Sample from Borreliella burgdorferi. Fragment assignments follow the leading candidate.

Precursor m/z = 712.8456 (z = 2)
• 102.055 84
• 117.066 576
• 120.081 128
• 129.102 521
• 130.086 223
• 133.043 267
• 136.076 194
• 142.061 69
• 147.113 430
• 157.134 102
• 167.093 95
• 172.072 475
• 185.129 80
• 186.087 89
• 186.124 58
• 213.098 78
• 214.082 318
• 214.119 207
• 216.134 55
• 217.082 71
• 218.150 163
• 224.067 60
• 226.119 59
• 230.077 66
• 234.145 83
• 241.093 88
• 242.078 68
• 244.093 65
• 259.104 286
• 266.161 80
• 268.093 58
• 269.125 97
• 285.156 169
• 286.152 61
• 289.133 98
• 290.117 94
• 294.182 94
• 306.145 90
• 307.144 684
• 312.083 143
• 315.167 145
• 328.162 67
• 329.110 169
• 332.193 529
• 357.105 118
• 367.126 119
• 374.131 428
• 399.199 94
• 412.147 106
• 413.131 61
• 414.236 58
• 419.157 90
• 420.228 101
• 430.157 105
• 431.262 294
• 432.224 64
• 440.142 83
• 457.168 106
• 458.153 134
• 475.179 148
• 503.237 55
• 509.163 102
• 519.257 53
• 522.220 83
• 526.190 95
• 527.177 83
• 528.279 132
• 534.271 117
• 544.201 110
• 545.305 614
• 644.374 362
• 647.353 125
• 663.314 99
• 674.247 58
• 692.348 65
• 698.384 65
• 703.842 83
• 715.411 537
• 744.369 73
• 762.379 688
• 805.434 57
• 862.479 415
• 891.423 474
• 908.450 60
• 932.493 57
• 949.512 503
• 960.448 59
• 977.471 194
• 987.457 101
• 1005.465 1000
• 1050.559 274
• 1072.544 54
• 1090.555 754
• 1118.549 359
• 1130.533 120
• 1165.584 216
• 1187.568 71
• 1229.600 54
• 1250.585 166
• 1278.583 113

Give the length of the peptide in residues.
11 residues in total.

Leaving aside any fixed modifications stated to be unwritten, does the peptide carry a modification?
Yes, it is modified: carbamidomethylation on C10.

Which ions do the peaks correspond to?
{"102.055": "a(1)", "120.081": "imm(F)", "129.102": "y(1)-18", "130.086": "y(1)-17", "133.043": "imm(C(cam))", "147.113": "y(1)", "269.125": "b(2)-17", "286.152": "b(2)", "289.133": "y(2)-18", "290.117": "y(2)-17", "307.144": "y(2)", "420.228": "y(3)", "503.237": "b(8)^2", "534.271": "b(4)", "647.353": "b(5)", "663.314": "y(5)", "703.842": "parent-18^2", "744.369": "b(6)-18", "762.379": "b(6)", "891.423": "b(7)", "977.471": "a(8)", "987.457": "b(8)-18", "1005.465": "b(8)", "1090.555": "a(9)", "1118.549": "b(9)", "1250.585": "a(10)", "1278.583": "b(10)"}

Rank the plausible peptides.
ERFTLDENLC[Carbamidomethyl]K (99%)

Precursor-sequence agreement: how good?
The calculated m/z is 712.8456, so the error is +0.1 ppm.

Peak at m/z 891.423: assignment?
m/z 891.423 corresponds to b(7), i.e. the first 7 residues (ERFTLDE), charge 1+.

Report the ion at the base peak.
The ion b(8) accounts for m/z 1005.465: the first 8 residues (ERFTLDEN), charge 1+.

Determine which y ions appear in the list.
y1, y2, y3 and y5.